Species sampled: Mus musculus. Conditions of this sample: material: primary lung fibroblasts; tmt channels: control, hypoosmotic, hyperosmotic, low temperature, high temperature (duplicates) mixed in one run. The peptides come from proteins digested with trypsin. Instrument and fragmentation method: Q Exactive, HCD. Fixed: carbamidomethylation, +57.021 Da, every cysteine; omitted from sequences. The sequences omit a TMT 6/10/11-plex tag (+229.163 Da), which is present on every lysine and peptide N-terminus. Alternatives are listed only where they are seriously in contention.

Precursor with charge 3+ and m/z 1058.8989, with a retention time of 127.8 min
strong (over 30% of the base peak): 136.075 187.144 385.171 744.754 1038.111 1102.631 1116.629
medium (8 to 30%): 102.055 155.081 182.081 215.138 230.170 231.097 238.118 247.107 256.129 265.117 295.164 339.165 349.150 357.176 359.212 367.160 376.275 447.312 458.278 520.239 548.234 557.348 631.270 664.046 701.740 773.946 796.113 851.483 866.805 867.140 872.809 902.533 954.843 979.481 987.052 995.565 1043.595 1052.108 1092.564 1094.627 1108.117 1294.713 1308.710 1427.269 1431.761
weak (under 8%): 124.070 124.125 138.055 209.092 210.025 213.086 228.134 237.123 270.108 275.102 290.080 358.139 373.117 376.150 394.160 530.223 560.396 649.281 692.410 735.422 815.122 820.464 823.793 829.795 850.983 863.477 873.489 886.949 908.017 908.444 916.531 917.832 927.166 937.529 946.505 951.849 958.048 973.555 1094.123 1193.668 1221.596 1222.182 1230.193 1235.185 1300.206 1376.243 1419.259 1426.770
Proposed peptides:
1. EVVPRPRPGVTEATITGLEPGTEYTIY	good
Precursor mass error: -2.0 ppm
Source protein: Fibronectin (Fn1, P11276)
Location: 2036-2062
Species: Mus musculus
Measured neutral mass: 3173.675 Da
Specificity: one end was not made by the enzyme
Residues whose order the peaks leave open: P4-E12, A13-I15, T16-G17, P20-G21, T22-E23, Y24-T25
Annotated peaks: immonium E = 102.055; immonium Y = 136.075; y1 = 182.081; intact tag = 230.170; internal-PGT-H2O = 238.118; internal-PGT = 256.129; y2 = 295.164; b1 = 359.212; internal-TEY-H2O = 376.150; internal-EPGT = 385.171; internal-TEY = 394.160; b2 = 458.278; internal-PGTEY = 548.234; b3 = 557.348; internal-PGTEYT = 649.281; b12²⁺ = 773.946; b14-H2O²⁺ = 850.983; b14-NH3²⁺ = 851.483; b15-NH3²⁺ = 908.017; b15²⁺ = 916.531; b16-H2O²⁺ = 958.048; b17-NH3²⁺ = 987.052; b17²⁺ = 995.565; b18-NH3²⁺ = 1043.595; b18²⁺ = 1052.108; b19-NH3²⁺ = 1108.117; b19²⁺ = 1116.629; b21²⁺ = 1193.668; b22-H2O²⁺ = 1235.185; b23-NH3²⁺ = 1300.206; b23²⁺ = 1308.710; b25-H2O²⁺ = 1431.761